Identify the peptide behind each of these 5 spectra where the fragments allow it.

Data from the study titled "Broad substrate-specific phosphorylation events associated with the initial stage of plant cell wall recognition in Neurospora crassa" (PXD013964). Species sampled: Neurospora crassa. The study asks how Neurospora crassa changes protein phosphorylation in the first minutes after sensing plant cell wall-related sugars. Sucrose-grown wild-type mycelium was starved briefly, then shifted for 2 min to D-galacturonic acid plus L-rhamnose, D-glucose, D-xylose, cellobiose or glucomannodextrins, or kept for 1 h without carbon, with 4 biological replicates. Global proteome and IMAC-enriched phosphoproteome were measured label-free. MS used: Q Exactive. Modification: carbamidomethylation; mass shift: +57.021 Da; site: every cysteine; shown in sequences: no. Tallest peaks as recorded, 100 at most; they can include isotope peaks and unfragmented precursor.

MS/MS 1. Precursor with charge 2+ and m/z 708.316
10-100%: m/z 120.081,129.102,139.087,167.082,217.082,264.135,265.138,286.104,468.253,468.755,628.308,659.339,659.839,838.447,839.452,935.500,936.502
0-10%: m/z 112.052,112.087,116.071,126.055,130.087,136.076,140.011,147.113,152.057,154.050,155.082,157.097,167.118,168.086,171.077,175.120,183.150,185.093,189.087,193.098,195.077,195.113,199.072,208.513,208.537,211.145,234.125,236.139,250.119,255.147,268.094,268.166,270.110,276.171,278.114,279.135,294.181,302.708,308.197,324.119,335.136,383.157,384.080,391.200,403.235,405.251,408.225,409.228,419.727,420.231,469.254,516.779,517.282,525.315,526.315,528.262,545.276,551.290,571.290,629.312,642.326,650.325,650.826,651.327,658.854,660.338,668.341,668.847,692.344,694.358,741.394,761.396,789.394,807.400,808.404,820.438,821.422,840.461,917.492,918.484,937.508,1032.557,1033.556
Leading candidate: SES[Phospho]PPPLGYNFK, probability 99%
Modified residues: phosphorylation on S3
Intensity explained: 52%
Measured neutral mass: 1414.617 Da
Peak identities: 147.113 = y(1) | 294.181 = y(2) | 408.225 = y(3) | 571.290 = y(4) | 628.308 = y(5) | 741.394 = y(6) | 838.447 = y(7) | 419.727 = y(7)²⁺ | 935.500 = y(8) | 468.253 = y(8)²⁺ | 1032.557 = y(9) | 516.779 = y(9)²⁺ | 217.082 = b(2) | 384.080 = b(3) | 129.102 = y(1)-H2O | 130.087 = y(1)-NH3 | 276.171 = y(2)-H2O | 391.200 = y(3)-NH3 | 821.422 = y(7)-NH3 | 551.290 = y(10)-H3PO4²⁺ | 199.072 = b(2)-H2O | 286.104 = b(3)-H3PO4 | 383.157 = b(4)-H3PO4 | 189.087 = a(2) | 167.118 = int(PP-CO) | 183.150 = int(PL-CO) | 195.113 = int(PP) | 211.145 = int(PL) | 250.119 = int(YN-CO) | 268.166 = int(PLG) | 278.114 = int(YN) | 308.197 = int(PPL) | 335.136 = int(GYN) | 405.251 = int(PPPL) | 545.276 = int(PLGYN) | 642.326 = int(PPLGYN) | 692.344 = int(PLGYNF) | 120.081 = imm. F | 136.076 = imm. Y | 409.228 = y(3)+i | 420.231 = y(7)²⁺+i | 468.755 = y(8)²⁺+i | 469.254 = y(8)²⁺+2i | 517.282 = y(9)²⁺+i | 629.312 = y(5)+i | 839.452 = y(7)+i | 840.461 = y(7)+2i | 936.502 = y(8)+i | 937.508 = y(8)+2i | 1033.556 = y(9)+i

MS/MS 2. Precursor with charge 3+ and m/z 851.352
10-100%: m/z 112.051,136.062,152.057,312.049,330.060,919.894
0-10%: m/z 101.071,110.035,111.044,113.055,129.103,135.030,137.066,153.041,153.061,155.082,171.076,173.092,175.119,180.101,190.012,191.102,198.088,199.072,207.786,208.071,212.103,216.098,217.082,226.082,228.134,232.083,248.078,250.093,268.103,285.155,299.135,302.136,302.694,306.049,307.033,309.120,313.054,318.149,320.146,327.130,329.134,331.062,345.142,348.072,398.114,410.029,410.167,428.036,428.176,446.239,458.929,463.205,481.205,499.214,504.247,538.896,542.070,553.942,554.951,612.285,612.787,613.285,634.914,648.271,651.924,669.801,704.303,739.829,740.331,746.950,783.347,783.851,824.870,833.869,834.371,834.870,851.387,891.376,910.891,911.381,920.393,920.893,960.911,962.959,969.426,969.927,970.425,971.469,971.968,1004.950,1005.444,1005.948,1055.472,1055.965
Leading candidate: ESQTAVGDTSAS[Phospho]DSESSSGSRPSSR, probability 95%
Modified residues: phosphorylation on S12
Intensity explained: 23%
Measured neutral mass: 2551.034 Da
Peak identities: 175.119 = y(1) | 446.239 = y(4) | 504.247 = y(10)²⁺ | 612.285 = y(12)²⁺ | 669.801 = y(13)²⁺ | 217.082 = b(2) | 345.142 = b(3) | 704.303 = y(14)-H3PO4²⁺ | 739.829 = y(15)-H3PO4²⁺ | 783.347 = y(16)-H3PO4²⁺ | 833.869 = y(17)-H3PO4²⁺ | 891.376 = y(18)-H3PO4²⁺ | 919.894 = y(19)-H3PO4²⁺ | 969.426 = y(20)-H3PO4²⁺ | 1055.472 = y(22)-H3PO4²⁺ | 199.072 = b(2)-H2O | 327.130 = b(3)-H2O | 428.176 = b(4)-H2O | 499.214 = b(5)-H2O | 101.071 = imm. Q | 612.787 = y(12)²⁺+i | 613.285 = y(12)²⁺+2i | 740.331 = y(15)-H3PO4²⁺+i | 783.851 = y(16)-H3PO4²⁺+i | 834.371 = y(17)-H3PO4²⁺+i | 834.870 = y(17)-H3PO4²⁺+2i | 920.393 = y(19)-H3PO4²⁺+i | 920.893 = y(19)-H3PO4²⁺+2i | 969.927 = y(20)-H3PO4²⁺+i | 970.425 = y(20)-H3PO4²⁺+2i | 1055.965 = y(22)-H3PO4²⁺+i

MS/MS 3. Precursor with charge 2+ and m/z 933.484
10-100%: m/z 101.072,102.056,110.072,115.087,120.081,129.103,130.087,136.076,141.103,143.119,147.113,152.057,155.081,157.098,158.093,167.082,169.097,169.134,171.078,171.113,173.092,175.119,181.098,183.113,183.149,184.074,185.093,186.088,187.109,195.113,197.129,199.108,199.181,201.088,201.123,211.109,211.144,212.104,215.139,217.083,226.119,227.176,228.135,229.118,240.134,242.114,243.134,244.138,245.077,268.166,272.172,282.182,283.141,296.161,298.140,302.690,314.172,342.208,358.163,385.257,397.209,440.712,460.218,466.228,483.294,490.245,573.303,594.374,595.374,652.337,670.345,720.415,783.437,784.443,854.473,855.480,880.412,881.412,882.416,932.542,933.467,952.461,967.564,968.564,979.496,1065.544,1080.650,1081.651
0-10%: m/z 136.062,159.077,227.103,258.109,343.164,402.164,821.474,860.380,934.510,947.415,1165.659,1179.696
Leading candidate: ELATSSVLLAPILS[Phospho]ESR, probability 50%; or ELATSSVLLAPILSES[Phospho]R, probability 50%
Measured neutral mass: 1864.953 Da
Peak identities (top candidate): 175.119 = y(1) | 881.412 = y(7) | 952.461 = y(8) | 1065.544 = y(9) | 243.134 = b(2) | 314.172 = b(3) | 158.093 = y(1)-NH3 | 244.138 = y(2)-H2O | 460.218 = y(4)-H3PO4 | 573.303 = y(5)-H3PO4 | 854.473 = y(8)-H3PO4 | 1080.650 = y(10)-H3PO4 | 1179.696 = y(11)-H3PO4 | 296.161 = b(3)-H2O | 397.209 = b(4)-H2O | 670.345 = b(7)-H2O | 783.437 = b(8)-H2O | 102.056 = a(1) | 215.139 = a(2) | 282.182 = int(LAP) | 784.443 = b(8)-H2O+i | 855.480 = y(8)-H3PO4+i | 882.416 = y(7)+i | 1081.651 = y(10)-H3PO4+i

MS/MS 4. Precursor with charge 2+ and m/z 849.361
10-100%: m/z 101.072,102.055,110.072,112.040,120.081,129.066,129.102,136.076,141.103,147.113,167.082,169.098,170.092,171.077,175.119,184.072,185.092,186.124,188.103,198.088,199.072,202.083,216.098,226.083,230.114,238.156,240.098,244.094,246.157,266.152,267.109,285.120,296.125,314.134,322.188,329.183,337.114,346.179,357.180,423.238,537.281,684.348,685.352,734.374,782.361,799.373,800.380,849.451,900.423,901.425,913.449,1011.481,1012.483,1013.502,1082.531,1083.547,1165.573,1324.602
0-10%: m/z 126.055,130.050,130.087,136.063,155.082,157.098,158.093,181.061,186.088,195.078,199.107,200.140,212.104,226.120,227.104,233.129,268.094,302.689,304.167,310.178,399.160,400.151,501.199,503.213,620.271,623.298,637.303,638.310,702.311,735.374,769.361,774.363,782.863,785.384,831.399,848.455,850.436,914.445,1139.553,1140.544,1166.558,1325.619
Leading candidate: QSSNTS[Phospho]LTDFNTFR, probability 98%
Modified residues: phosphorylation on S6
Intensity explained: 34%
Measured neutral mass: 1696.707 Da
Peak identities: 175.119 = y(1) | 322.188 = y(2) | 423.238 = y(3) | 537.281 = y(4) | 684.348 = y(5) | 799.373 = y(6) | 900.423 = y(7) | 1013.502 = y(8) | 216.098 = b(2) | 158.093 = y(1)-NH3 | 1082.531 = y(9)-H3PO4 | 198.088 = b(2)-H2O | 199.072 = b(2)-NH3 | 285.120 = b(3)-H2O | 399.160 = b(4)-H2O | 400.151 = b(4)-NH3 | 501.199 = b(5)-NH3 | 101.072 = a(1) | 188.103 = a(2) | 120.081 = imm. F | 685.352 = y(5)+i | 800.380 = y(6)+i | 901.425 = y(7)+i | 1083.547 = y(9)-H3PO4+i

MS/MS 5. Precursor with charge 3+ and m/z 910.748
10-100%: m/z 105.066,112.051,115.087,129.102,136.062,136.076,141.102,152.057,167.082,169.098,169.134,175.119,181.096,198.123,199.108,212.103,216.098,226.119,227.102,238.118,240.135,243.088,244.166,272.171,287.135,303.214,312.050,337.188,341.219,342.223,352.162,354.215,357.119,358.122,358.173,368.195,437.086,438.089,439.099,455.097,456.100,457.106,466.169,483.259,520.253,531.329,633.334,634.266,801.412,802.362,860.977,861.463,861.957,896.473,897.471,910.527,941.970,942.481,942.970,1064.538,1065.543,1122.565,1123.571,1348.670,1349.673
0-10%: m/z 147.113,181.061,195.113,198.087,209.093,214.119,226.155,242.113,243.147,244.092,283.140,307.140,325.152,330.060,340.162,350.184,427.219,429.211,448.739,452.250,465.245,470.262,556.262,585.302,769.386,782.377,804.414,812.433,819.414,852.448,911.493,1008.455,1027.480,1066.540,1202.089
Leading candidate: KSS[Phospho]T[Phospho]PAPAPQKEPEPEPTVEEPPK, probability 40%; or KS[Phospho]ST[Phospho]PAPAPQKEPEPEPTVEEPPK, probability 35%; or KS[Phospho]S[Phospho]TPAPAPQKEPEPEPTVEEPPK, probability 20%
Measured neutral mass: 2729.222 Da
Peak identities (top candidate): 147.113 = y(1) | 244.166 = y(2) | 341.219 = y(3) | 470.262 = y(4) | 896.473 = y(8) | 448.739 = y(8)²⁺ | 1122.565 = y(10) | 1348.670 = y(12) | 129.102 = y(1)-H2O | 226.155 = y(2)-H2O | 452.250 = y(4)-H2O | 198.123 = b(2)-H2O | 199.108 = b(2)-NH3 | 466.169 = b(4)-H3PO4 | 634.266 = b(6)-H3PO4 | 240.135 = int(APA) | 337.188 = int(PAPA) | 354.215 = int(PQK) | 427.219 = int(EPTV) | 483.259 = int(PQKE) | 556.262 = int(PTVEE) | 342.223 = y(3)+i | 897.471 = y(8)+i | 1123.571 = y(10)+i | 1349.673 = y(12)+i